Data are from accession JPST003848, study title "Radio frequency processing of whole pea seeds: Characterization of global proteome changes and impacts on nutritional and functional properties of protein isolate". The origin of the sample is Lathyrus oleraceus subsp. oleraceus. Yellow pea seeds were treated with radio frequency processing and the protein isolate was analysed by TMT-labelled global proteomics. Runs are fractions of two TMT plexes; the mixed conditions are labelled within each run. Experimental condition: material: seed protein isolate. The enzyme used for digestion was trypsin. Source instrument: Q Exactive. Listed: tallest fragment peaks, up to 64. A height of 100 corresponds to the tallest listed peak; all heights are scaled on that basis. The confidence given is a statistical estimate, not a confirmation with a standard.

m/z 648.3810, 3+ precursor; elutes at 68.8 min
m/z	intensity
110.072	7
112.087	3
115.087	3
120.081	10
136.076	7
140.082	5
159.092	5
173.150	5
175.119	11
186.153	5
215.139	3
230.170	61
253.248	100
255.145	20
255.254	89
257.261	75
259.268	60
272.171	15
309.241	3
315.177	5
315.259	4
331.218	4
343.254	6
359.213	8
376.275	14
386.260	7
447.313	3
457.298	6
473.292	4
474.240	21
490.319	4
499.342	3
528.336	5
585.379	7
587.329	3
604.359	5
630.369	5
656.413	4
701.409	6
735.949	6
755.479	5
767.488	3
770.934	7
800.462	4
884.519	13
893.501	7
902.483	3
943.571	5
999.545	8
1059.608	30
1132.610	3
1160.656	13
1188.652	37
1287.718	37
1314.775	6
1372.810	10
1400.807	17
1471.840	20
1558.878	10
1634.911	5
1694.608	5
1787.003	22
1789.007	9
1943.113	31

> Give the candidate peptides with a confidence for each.
[TMT6plex]-EDLK[TMT6plex]DEVLASIPR
Posterior probability: 0.99

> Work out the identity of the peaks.
whole tag (230.17); b7+ (1287.72); b6+ (1188.65); p+ (1943.11); b5+ (1059.61); b2+ (474.24); b9+ (1471.84); y2-NH3+ (255.15); b8+ (1400.81); y2+ (272.17); a6+ (1160.66); y8+ (884.52); y1+ (175.12); b10+ (1558.88); a8+ (1372.81); b1+ (359.21); y9+ (999.55); b10-H2O++ (770.93); y7+ (755.48); y6+ (656.41); a1+ (331.22); immonium R-NH3 (112.09); b3+ (587.33)

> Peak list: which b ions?
b1, b2, b3, b5, b6, b7, b8, b9 and b10.

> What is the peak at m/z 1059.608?
Peak m/z 1059.608 -> b5+: the first 5 residues (EDLKD), charge 1+.

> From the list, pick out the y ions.
y1, y2, y6, y7, y8 and y9.